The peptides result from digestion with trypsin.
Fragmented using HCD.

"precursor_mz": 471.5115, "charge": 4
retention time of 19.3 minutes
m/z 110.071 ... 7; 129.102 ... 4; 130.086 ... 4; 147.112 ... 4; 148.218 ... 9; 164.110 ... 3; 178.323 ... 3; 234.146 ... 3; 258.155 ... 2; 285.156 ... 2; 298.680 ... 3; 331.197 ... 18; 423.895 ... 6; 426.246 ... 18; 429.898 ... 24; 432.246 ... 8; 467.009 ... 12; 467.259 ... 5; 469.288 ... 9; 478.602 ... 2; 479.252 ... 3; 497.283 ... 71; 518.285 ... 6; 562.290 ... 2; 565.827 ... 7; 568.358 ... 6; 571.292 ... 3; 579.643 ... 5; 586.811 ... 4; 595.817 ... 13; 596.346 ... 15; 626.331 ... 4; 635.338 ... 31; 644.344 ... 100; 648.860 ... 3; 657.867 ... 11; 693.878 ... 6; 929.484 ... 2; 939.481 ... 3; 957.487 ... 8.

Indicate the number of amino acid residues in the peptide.
Residue count: 18.

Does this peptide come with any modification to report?
None.

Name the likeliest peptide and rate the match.
RTPAAVPPRPSPSHTPSK, probability 99%

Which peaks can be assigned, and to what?
644.344	y12 2+
497.283	b5
635.338	y12-H2O 2+
429.898	y12 3+
331.197	y3
426.246	b4
596.346	b6
595.817	y11 2+
467.009	prec-H2O 4+
657.867	b13 2+
469.288	a5
432.246	y4
565.827	b11 2+
110.071	H immonium
693.878	y13 2+
568.358	a6
518.285	b15 3+
579.643	b17 3+
467.259	prec-NH3 4+
147.112	y1
586.811	y11-H2O 2+
129.102	y1-H2O
130.086	y1-NH3
648.860	b13-H2O 2+
234.146	y2
298.680	b6 2+
258.155	b2
285.156	y5 2+

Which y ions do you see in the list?
y1, y2, y3, y4, y5, y11, y12 and y13.

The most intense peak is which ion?
m/z 644.344 represents y12 2+, namely the last 12 residues (PPRPSPSHTPSK), charge 2+.

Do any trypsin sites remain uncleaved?
Count: 1. Location: after R1.